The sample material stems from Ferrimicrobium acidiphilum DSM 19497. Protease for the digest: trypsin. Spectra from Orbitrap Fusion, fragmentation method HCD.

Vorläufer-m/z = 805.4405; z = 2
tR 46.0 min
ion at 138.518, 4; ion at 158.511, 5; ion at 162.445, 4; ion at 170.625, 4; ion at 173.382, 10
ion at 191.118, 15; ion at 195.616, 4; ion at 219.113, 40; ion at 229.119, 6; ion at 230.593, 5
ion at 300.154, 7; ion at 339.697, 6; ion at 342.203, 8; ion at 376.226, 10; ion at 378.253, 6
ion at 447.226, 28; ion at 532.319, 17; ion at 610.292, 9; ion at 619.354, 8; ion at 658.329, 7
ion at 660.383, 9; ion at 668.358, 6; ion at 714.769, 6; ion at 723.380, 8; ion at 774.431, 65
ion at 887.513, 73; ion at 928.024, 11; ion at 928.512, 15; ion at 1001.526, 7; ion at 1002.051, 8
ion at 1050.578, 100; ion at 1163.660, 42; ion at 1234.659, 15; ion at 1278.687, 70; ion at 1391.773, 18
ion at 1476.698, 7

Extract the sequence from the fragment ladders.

Given a precursor m/z of 805.4405 and a charge of 2+, the neutral mass equals 1608.866 Da.

Reading from the C-terminal end, the y series starts at water plus a proton (19.018):
y? 376.226: +357.208 = an open gap
y? 532.319: +156.093 = R
y? 660.383: +128.064 = Q
y? 774.431: +114.048 = N
y? 887.513: +113.082 = L/I
y? 1050.578: +163.065 = Y
y? 1163.660: +113.082 = L/I
y? 1278.687: +115.027 = D
y? 1391.773: +113.086 = L/I
Delta (MH+ - last y): 218.10 = perhaps A + F (order unknown)

In the b series, reading runs from the N-terminus and begins at a proton (1.007):
b2 219.113: +218.106 = perhaps A + F (order unknown)
b4 447.226: +228.113 = perhaps D + L/I, or E + V, or M + P (order unknown)
b6 723.380: +276.154 = perhaps L/I + Y (order unknown)
b? 1234.659: +511.279 = an open gap
Mass difference, last b ion to MH+ minus H2O: 357.20 = an open gap

Sequence with mass gaps: [218.106]LDLYLNQR[357.208]. L = Leu or Ile.

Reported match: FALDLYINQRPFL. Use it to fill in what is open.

FA accounts for the 218.106 gap (calc. 218.106).
PFL accounts for the 357.208 gap (calc. 357.205).
The whole peptide comes to 1608.866 Da, against 1608.866 measured.

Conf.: 0.99
Peaks accounted for: 376.226 is y3 | 532.319 is y4 | 660.383 is y5 | 774.431 is y6 | 887.513 is y7 | 1050.578 is y8 | 1163.660 is y9 | 1278.687 is y10 | 1391.773 is y11 | 219.113 is b2 | 447.226 is b4 | 723.380 is b6 | 1234.659 is b10 | 191.118 is a2 | 229.119 is int LD | 342.203 is int LDL